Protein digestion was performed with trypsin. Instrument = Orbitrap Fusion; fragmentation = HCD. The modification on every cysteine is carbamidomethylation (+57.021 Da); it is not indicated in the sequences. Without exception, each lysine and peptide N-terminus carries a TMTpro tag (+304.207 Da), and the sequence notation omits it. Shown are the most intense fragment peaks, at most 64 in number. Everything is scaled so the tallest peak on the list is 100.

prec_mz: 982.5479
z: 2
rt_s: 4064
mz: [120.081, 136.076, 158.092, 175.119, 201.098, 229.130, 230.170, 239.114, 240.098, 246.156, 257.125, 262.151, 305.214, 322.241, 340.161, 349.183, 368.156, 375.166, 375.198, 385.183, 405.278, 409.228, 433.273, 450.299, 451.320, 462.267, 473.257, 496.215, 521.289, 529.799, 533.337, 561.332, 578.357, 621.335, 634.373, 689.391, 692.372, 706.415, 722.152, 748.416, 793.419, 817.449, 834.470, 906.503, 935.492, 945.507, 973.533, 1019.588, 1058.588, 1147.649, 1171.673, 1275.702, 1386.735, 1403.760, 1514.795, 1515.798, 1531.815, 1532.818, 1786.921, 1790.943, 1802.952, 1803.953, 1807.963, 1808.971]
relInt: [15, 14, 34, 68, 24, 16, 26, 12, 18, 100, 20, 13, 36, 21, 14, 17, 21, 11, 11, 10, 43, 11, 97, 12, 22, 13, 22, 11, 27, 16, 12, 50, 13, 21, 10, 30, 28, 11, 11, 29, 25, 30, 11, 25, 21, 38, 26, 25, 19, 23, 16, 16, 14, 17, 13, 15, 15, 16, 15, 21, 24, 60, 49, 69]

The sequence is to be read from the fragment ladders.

Precursor at m/z 982.5479 and 2+, hence neutral mass 1963.081 Da.

y ladder, starting at 19.018 for water plus a proton, read from the C-terminus:
y1 175.119: +156.101 = R
y2 246.156: +71.037 = A
y3 375.198: +129.042 = E
y5 621.335: +246.137 = possibly F + V (order not shown)
y6 692.372: +71.037 = A
y7 793.419: +101.047 = T
y8 906.503: +113.084 = L/I
y9 1019.588: +113.085 = L/I
y10 1147.649: +128.061 = Q
y11 1275.702: +128.053 = Q
y12 1403.760: +128.058 = Q
y13 1531.815: +128.055 = Q
Delta (MH+ - last y): 432.27 = Q with the terminal +304.21

b-ion series, N-terminus onward, starting at 1.007 (a proton):
b1 433.273: +432.266 = Q with the terminal +304.21
b2 561.332: +128.059 = Q
b3 689.391: +128.059 = Q
b4 817.449: +128.058 = Q
b5 945.507: +128.058 = Q
b6 1058.588: +113.081 = L/I
b7 1171.673: +113.085 = L/I

Together the steps give QQQQQLLTA[gap 246.137]EAR, with each open stretch written as its mass. L stands for leucine or isoleucine, which have the same mass.

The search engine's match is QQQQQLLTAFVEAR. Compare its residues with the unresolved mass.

The gap of 246.137 is FV, calculated 246.137.
The whole peptide comes to 1963.081 Da, against 1963.081 measured.

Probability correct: 99%
Annotation: 120.081 -> imm. F, 158.092 -> y1-17, 175.119 -> y1, 229.130 -> y2-17, 246.156 -> y2, 257.125 -> int(QQ), 305.214 -> cleaved tag, 375.198 -> y3, 385.183 -> int(QQQ), 405.278 -> a1, 433.273 -> b1, 533.337 -> a2, 561.332 -> b2, 621.335 -> y5, 689.391 -> b3, 692.372 -> y6, 793.419 -> y7, 817.449 -> b4, 906.503 -> y8, 945.507 -> b5, 973.533 -> prec-18^2, 1019.588 -> y9, 1058.588 -> b6, 1147.649 -> y10, 1171.673 -> b7, 1275.702 -> y11, 1386.735 -> y12-17, 1403.760 -> y12, 1514.795 -> y13-17, 1515.798 -> y13-17 isotope, 1531.815 -> y13, 1532.818 -> y13 isotope